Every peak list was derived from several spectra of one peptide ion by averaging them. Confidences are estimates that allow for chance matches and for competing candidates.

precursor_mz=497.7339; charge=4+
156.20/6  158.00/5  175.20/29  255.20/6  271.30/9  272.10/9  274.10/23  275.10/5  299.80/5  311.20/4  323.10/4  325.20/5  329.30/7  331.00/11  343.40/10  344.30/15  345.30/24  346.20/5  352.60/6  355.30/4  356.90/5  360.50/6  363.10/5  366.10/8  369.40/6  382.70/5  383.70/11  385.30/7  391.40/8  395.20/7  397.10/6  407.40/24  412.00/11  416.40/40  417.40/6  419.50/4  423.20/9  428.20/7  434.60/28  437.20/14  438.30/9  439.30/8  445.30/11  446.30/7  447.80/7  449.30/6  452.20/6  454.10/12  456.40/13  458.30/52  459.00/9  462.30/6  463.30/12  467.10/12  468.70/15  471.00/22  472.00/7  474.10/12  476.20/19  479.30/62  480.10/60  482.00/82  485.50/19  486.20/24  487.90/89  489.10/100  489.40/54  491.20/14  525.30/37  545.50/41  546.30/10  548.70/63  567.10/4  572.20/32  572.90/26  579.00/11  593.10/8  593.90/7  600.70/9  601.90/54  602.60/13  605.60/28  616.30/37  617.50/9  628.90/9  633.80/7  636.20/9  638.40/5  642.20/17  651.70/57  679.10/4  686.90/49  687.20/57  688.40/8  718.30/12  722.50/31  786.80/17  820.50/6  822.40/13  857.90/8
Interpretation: HKAEM(ox)NSSDEGVAAEAAVR (99%)
Elemental formula: C79H130N26O32S
Calculated monoisotopic mass: 1986.9065 Da
Backbone bonds with an ion: 8 of 18
Species: Schizosaccharomyces pombe
Order taken from the database: H1-G11
Identified fragments:
* 175.20 = y1
* 274.10 = y2
* 345.30 = y3
* 416.40 = y4
* 545.50 = y5
* 616.30 = y6
* 601.90 = b11++
* 651.70 = b12++
* 686.90 = b13++
* 458.30 = b13+++
* 722.50 = b14++
* 482.00 = b14+++
* 525.30 = b15+++
* 822.40 = b16++
* 548.70 = b16+++
* 857.90 = b17++
* 449.30 = b4-NH3
* 786.80 = b15++ or y8
* 417.40 = y4 13C

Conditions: Sample from Schizosaccharomyces pombe. The method of fragmentation was CID. Fragment masses are of low resolution, good to about 0.5 m/z.